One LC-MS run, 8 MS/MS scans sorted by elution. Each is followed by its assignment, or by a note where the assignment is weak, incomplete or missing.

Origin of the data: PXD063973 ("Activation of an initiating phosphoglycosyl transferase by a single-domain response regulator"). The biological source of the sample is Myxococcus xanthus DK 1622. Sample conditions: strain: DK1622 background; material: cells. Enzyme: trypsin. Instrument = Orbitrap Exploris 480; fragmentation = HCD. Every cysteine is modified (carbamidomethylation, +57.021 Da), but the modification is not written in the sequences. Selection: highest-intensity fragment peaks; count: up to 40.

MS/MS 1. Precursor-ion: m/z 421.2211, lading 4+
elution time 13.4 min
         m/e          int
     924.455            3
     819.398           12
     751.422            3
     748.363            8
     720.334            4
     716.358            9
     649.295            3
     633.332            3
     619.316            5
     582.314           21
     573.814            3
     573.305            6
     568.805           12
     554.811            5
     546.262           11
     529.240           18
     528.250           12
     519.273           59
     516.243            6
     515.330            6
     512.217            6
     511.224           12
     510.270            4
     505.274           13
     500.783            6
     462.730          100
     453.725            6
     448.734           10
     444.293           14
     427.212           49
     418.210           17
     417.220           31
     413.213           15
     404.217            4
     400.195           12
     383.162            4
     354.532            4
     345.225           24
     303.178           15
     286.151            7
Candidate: TREELSHALVENQR
Est. probability: 0.99
Lower-ranked matches: none
Organism: Myxococcus xanthus
Stretches of unproven order: T1-E4, L5-S6, Q13-R14
Explained peaks: 303.178 (y2), 417.220 (y3), 546.262 (y4), 516.243 (b4), 716.358 (b6), 427.212 (b7^2), 924.455 (b8), 462.730 (b8^2), 519.273 (b9^2), 568.805 (b10^2), 633.332 (b11^2), 286.151 (y2-17), 400.195 (y3-17), 528.250 (y4-18), 529.240 (y4-17), 418.210 (b7-18^2), 453.725 (b8-18^2), 510.270 (b9-18^2)
Probably co-isolated: VYRAEEAVVAR (3+), giving 345.225 (y3), 444.293 (y4), 515.330 (y5), 619.316 (b5), 748.363 (b6), 819.398 (b7)

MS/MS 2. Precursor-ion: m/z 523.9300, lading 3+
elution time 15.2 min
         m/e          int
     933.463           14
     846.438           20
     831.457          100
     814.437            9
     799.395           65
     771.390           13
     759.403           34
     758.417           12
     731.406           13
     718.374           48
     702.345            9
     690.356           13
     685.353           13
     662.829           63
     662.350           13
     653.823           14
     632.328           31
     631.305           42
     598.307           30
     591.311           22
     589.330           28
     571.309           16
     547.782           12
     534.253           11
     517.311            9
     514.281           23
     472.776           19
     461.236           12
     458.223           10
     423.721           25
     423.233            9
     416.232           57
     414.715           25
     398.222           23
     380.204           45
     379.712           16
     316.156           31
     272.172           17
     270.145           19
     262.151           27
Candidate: AEIDDKVPAPTEER
Est. probability: 0.90
Lower-ranked matches: none
Organism: Myxococcus xanthus
Stretches of unproven order: A1-E2, I3-V7, T11-R14
Explained peaks: 534.253 (y4), 631.305 (y5), 316.156 (y5^2), 702.345 (y6), 799.395 (y7), 685.353 (y12^2), 771.390 (b7), 461.236 (b9-18^2)

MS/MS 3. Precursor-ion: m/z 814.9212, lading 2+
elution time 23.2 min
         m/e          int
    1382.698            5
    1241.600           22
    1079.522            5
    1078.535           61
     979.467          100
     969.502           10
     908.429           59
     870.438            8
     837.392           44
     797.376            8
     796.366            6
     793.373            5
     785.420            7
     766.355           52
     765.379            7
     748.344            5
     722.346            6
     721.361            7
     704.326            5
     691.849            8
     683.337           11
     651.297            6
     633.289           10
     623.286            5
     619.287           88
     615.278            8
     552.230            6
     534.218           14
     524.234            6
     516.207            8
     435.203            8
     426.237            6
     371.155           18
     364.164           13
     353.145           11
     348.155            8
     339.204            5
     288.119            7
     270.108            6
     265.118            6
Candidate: VFGEQVVTHLDAEGK
Est. probability: 0.90
Lower-ranked matches: none
Organism: Myxococcus xanthus
Stretches of unproven order: G3-V6, T8-K15
Explained peaks: 870.438 (y8), 969.502 (y9), 1382.698 (y13), 691.849 (y13^2), 765.379 (y14^2), 683.337 (y13-17^2)

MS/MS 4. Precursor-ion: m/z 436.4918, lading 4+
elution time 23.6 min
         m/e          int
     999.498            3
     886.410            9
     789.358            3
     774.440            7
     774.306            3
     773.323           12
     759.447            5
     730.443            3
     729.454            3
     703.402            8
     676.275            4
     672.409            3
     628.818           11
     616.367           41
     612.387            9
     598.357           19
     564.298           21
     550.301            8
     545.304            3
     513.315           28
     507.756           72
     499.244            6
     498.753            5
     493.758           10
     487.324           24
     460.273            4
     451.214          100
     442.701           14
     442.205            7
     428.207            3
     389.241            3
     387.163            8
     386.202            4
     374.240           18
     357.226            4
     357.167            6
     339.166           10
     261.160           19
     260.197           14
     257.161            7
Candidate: KPGMSREDLLEINLK
Est. probability: 0.90
Lower-ranked matches: none
Organism: Myxococcus xanthus
Stretches of unproven order: K1-D8, L14-K15
Explained peaks: 260.197 (y2), 374.240 (y3), 487.324 (y4), 616.367 (y5), 729.454 (y6), 451.214 (b8^2), 507.756 (b9^2), 564.298 (b10^2), 628.818 (b11^2), 598.357 (y5-18), 442.205 (b8-18^2), 442.701 (b8-17^2), 498.753 (b9-18^2), 499.244 (b9-17^2)

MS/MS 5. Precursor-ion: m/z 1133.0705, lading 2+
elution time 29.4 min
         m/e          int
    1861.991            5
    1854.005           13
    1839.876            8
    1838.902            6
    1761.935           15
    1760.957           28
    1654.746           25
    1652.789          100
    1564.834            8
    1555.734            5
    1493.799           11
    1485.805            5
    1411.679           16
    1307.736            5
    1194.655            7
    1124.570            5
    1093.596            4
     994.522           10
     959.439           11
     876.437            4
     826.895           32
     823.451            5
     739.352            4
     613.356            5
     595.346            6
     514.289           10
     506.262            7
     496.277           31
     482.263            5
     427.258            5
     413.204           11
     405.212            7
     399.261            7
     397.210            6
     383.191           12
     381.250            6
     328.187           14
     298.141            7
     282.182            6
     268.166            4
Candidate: IVDVSVPGSPQQVGYYNTWR
Est. probability: 0.90
Lower-ranked matches: none
Organism: Myxococcus xanthus
Stretches of unproven order: I1-D3, G8-S9, P10-V13, G14-Y15, Y16-R20
Explained peaks: 739.352 (y5), 959.439 (y7), 1411.679 (y11), 1555.734 (y13), 1652.789 (y14), 826.895 (y14^2), 876.437 (y15^2), 1838.902 (y16), 328.187 (b3), 427.258 (b4), 514.289 (b5), 613.356 (b6), 496.277 (b5-18), 595.346 (b6-18), 399.261 (a4), 1124.570 (precursor-17^2)

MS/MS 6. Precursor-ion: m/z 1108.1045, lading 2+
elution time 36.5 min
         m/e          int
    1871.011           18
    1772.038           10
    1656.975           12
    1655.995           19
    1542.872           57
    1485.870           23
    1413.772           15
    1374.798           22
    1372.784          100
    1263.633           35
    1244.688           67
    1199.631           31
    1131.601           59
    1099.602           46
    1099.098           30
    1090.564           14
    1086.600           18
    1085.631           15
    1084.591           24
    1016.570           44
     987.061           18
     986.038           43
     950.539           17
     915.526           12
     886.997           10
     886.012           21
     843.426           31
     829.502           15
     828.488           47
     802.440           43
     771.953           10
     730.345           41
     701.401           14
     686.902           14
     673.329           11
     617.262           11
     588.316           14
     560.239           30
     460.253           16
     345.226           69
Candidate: MIAEDLGIKLDTITLQDLGR
Est. probability: 0.99
Lower-ranked matches: none
Organism: Myxococcus xanthus
Stretches of unproven order: M1-I2, L18-R20
Explained peaks: 345.226 (y3), 460.253 (y4), 588.316 (y5), 701.401 (y6), 802.440 (y7), 915.526 (y8), 1016.570 (y9), 1131.601 (y10), 1244.688 (y11), 1372.784 (y12), 686.902 (y12^2), 1485.870 (y13), 1542.872 (y14), 771.953 (y14^2), 1655.995 (y15), 828.488 (y15^2), 886.012 (y16^2), 950.539 (y17^2), 986.038 (y18^2), 560.239 (b5), 673.329 (b6), 730.345 (b7), 843.426 (b8), 1084.591 (b10), 1199.631 (b11), 1413.772 (b13), 1871.011 (b17), 1099.098 (precursor-18^2), 1099.602 (precursor-17^2)

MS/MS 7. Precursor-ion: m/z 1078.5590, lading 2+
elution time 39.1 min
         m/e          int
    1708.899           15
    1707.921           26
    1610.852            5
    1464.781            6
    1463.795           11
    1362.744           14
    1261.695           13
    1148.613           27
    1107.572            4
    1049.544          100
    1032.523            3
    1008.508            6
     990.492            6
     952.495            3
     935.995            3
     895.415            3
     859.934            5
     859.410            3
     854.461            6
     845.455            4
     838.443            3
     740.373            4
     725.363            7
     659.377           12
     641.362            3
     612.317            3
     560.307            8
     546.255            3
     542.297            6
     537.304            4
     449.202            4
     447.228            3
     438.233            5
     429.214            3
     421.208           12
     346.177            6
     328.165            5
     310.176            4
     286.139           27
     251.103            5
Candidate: VADYPFTTLVPNLGMVQYK
Est. probability: 0.99
Lower-ranked matches: none
Organism: Myxococcus xanthus
Stretches of unproven order: V1-D3, G14-M15, Y18-K19
Explained peaks: 310.176 (y2), 438.233 (y3), 537.304 (y4), 725.363 (y6), 838.443 (y7), 952.495 (y8), 1049.544 (y9), 1148.613 (y10), 1261.695 (y11), 1362.744 (y12), 1463.795 (y13), 1610.852 (y14), 1707.921 (y15), 854.461 (y15^2), 935.995 (y16^2), 286.139 (b3), 449.202 (b4), 546.255 (b5), 895.415 (b8), 1008.508 (b9), 1107.572 (b10), 421.208 (y3-17), 1032.523 (y9-17), 845.455 (y15-18^2), 990.492 (b9-18), 328.165 (PFT-18 internal), 346.177 (PFT internal), 560.307 (PFTTL internal), 612.317 (PNLGMV internal), 659.377 (PFTTLV internal)

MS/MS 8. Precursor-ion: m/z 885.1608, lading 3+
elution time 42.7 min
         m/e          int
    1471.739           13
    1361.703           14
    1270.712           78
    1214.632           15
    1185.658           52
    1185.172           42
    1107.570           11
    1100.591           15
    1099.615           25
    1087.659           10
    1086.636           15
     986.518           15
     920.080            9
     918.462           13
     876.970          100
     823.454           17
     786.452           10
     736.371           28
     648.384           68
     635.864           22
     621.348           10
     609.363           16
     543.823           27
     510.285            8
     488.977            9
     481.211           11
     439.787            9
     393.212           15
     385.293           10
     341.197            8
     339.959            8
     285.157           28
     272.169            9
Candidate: GVQPLLDAVVDYLPSPLEVPPIHGK
Est. probability: 0.60
Lower-ranked matches: something unlisted (0.40)
Explained peaks: 341.197 (y3), 648.384 (y6), 1086.636 (y10), 543.823 (y10^2), 1270.712 (y12), 635.864 (y12^2), 1185.172 (y22^2), 285.157 (b3), 609.363 (PLLDAV internal)